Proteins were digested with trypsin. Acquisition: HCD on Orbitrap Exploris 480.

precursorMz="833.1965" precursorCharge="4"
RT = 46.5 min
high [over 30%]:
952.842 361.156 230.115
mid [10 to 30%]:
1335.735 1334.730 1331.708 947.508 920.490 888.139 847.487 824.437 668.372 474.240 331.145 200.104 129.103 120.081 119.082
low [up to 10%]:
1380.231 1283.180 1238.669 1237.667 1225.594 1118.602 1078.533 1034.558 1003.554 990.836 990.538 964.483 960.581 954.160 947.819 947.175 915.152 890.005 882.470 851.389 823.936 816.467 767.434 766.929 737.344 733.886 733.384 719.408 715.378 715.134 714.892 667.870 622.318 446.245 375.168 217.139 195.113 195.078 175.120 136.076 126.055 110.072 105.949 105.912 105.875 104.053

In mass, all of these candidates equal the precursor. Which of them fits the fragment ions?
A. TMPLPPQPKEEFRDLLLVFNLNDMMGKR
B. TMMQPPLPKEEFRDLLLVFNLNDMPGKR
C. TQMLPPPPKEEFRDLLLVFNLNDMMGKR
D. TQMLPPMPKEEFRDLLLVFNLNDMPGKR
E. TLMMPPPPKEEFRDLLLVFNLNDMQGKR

It's C: TQMLPPPPKEEFRDLLLVFNLNDMMGKR. Counting the matched b and y ions gives 11 for A, 2 for B, 19 for C, 11 for D and 2 for E.

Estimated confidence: fairly confident, 90%
Identified fragments: imm(M) at 104.053, imm(F) at 120.081, y1+ at 175.120, int(PP) at 195.113, b2+ at 230.115, b3+ at 361.156, a4+ at 446.245, b4+ at 474.240, y5+ at 622.318, y6+ at 737.344, y14-NH3++ at 823.936, y14-NH3++ 13C at 824.437, y7+ at 851.389, y22+++ at 888.139, y23+++ at 920.490, b24+++ at 947.175, y24+++ at 952.842, y8+ at 964.483, b9+ at 990.538, b25+++ at 990.836, b17++ at 1003.554, y9+ at 1078.533, y10+ at 1225.594, y21++ at 1283.180, y22++ at 1331.708, y23++ at 1380.231